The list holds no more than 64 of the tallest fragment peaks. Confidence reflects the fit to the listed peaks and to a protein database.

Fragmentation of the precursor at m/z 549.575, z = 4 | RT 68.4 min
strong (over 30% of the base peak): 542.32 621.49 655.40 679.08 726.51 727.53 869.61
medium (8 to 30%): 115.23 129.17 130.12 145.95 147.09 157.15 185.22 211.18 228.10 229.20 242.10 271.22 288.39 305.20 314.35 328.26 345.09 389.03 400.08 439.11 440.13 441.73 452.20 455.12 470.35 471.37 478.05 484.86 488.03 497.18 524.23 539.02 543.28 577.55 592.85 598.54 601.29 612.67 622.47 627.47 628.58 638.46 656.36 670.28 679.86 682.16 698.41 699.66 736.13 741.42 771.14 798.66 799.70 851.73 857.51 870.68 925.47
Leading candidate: NRLASIALDGTDVASIKPLLK [almost certain]
PTMs: none
Elemental formula: C97H171N27O30
Backbone bonds with an ion: 11 of 20
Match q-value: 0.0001
Stretches of unproven order: N1-R2, L3-I6, T11-V13, S15-I16, P18-L20
Peak annotations: 129.17 -> y1-H2O, 130.12 -> y1-NH3, 147.09 -> y1, 271.22 -> b2, 328.26 -> b6 2+, 470.35 -> y4, 542.32 -> b5 or y10 2+, 592.85 -> y11 2+, 598.54 -> y5, 621.49 -> y12 2+, 655.40 -> b6, 656.36 -> b6 iso1, 679.08 -> y13 2+, 698.41 -> a7, 726.51 -> b7, 727.53 -> b7 iso1, 771.14 -> y15 2+, 798.66 -> y7, 869.61 -> y8, 870.68 -> y8 iso1

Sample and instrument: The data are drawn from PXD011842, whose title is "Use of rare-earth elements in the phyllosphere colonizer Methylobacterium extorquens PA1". The sample was prepared from Methylorubrum extorquens PA1. Experimental condition: strain: PA1; material: bacterial cells. Enzyme: trypsin. Which instrument and fragmentation? Orbitrap Fusion and HCD. MS2 resolution: low (0.5 m/z tolerance).